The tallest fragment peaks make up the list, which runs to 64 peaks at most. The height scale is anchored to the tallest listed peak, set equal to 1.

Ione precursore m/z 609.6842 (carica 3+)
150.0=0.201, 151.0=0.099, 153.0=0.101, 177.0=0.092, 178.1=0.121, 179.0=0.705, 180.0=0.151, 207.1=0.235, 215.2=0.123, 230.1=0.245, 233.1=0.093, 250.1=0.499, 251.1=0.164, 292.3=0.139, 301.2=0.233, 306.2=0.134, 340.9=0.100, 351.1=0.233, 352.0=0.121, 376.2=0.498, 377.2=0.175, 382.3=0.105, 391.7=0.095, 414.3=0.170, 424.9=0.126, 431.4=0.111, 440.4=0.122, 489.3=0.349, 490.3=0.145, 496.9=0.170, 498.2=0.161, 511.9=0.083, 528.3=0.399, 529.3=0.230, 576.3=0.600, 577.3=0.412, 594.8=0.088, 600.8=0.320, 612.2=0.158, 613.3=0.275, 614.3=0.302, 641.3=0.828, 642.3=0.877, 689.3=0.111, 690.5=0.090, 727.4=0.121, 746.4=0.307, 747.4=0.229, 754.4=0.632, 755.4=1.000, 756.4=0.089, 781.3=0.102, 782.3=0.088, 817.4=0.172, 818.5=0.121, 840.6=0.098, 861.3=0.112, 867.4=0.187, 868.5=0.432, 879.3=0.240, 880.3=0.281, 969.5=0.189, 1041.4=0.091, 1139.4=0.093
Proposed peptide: [TMT6plex]-AGAS[Phospho]ISTLAGLSLK[TMT6plex] (fairly high, 90%) / [TMT6plex]-AGASIS[Phospho]TLAGLSLK[TMT6plex] (very low, 10%)
Molecular formula: C72[13C]8H142N17[15N]2O26P
Calculated monoisotopic mass: 1826.0320 Da
Mass error: -0.7 ppm
Protein's organism: Homo sapiens
Observed mass: 1826.031 Da
Residues the ladder does not order: G2-L8
Peak assignments for the first candidate:
150.0=0.201 [?], 151.0=0.099 [?], 153.0=0.101 [?], 177.0=0.092 [?], 178.1=0.121 [?], 179.0=0.705 [?], 180.0=0.151 [?], 207.1=0.235 [?], 215.2=0.123 [?], 230.1=0.245 [?], 233.1=0.093 [?], 250.1=0.499 [?], 251.1=0.164 [?], 292.3=0.139 [?], 301.2=0.233 [b1], 306.2=0.134 [?], 340.9=0.100 [?], 351.1=0.233 [?], 352.0=0.121 [?], 376.2=0.498 [y1], 377.2=0.175 [y1 iso1], 382.3=0.105 [?], 391.7=0.095 [?], 414.3=0.170 [?], 424.9=0.126 [?], 431.4=0.111 [?], 440.4=0.122 [?], 489.3=0.349 [y2], 490.3=0.145 [y2 iso1], 496.9=0.170 [?], 498.2=0.161 [?], 511.9=0.083 [?], 528.3=0.399 [?], 529.3=0.230 [?], 576.3=0.600 [y3], 577.3=0.412 [?], 594.8=0.088 [?], 600.8=0.320 [?], 612.2=0.158 [?], 613.3=0.275 [?], 614.3=0.302 [?], 641.3=0.828 [?], 642.3=0.877 [?], 689.3=0.111 [y4], 690.5=0.090 [?], 727.4=0.121 [?], 746.4=0.307 [y5], 747.4=0.229 [?], 754.4=0.632 [?], 755.4=1.000 [?], 756.4=0.089 [?], 781.3=0.102 [?], 782.3=0.088 [?], 817.4=0.172 [y6], 818.5=0.121 [?], 840.6=0.098 [?], 861.3=0.112 [?], 867.4=0.187 [?], 868.5=0.432 [?], 879.3=0.240 [?], 880.3=0.281 [?], 969.5=0.189 [?], 1041.4=0.091 [?], 1139.4=0.093 [?]

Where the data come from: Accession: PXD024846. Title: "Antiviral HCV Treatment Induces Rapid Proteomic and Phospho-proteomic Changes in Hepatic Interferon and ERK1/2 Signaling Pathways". The sample is from Homo sapiens. Sample conditions: material: liver biopsy; clinical group: chronic hepatitis C virus infection; treatment: before and after direct-acting antiviral therapy mixed in TMT plex. Mass spectrometer: Orbitrap Fusion. Fragment tolerance: 0.5 m/z.